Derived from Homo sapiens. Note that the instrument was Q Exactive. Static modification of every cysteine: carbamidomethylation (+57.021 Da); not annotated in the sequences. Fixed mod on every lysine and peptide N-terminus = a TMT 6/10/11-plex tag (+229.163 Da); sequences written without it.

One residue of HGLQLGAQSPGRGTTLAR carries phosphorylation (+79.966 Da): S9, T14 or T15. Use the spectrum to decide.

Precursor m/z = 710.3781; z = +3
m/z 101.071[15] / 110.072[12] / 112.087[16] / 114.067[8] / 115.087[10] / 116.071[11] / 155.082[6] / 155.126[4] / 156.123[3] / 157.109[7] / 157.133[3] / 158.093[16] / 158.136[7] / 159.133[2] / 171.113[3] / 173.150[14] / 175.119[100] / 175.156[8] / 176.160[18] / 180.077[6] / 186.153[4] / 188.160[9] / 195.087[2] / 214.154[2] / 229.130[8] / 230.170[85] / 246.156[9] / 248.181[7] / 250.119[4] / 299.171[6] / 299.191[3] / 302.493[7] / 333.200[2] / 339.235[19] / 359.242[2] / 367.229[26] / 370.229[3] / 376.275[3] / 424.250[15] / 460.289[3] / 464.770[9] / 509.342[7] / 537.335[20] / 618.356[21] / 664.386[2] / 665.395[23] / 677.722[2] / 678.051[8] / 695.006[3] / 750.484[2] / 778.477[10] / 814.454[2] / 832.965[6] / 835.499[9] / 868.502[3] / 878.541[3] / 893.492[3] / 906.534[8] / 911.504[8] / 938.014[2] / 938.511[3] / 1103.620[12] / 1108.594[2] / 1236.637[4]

Ion(s) y9^2 at 464.770 and y6 at 618.356: match for S9, no match for T14. There is a fit between y4 at 460.289, y9^2 at 464.770 and y6 at 618.356 and S9, and none between y4 at 460.289, y9^2 at 464.770 and y6 at 618.356 and T15. The modification resides on S9; written in full, HGLQLGAQS(ph)PGRGTTLAR.

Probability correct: 99%
Fragment annotation: 101.071 is immonium Q, 110.072 is immonium H, 112.087 is immonium R-NH3, 155.082 is PG internal, 157.109 is y1-H2O, 158.093 is y1-NH3, 171.113 is GL internal, 175.119 is y1, 229.130 is y2-NH3, 230.170 is tag ion, 246.156 is y2, 299.171 is GLQ internal, 333.200 is b4^2, 339.235 is a1, 359.242 is y3, 367.229 is b1, 424.250 is b2, 460.289 is y4, 464.770 is y9^2, 509.342 is a3, 537.335 is b3, 618.356 is y6, 665.395 is b4, 677.722 is precursor-H3PO4^3, 750.484 is a5, 778.477 is b5, 814.454 is y8-NH3, 832.965 is y17-H3PO4^2, 835.499 is b6, 878.541 is a7, 893.492 is b16-H3PO4^2, 906.534 is b7, 911.504 is y9-NH3, 1103.620 is b9-H3PO4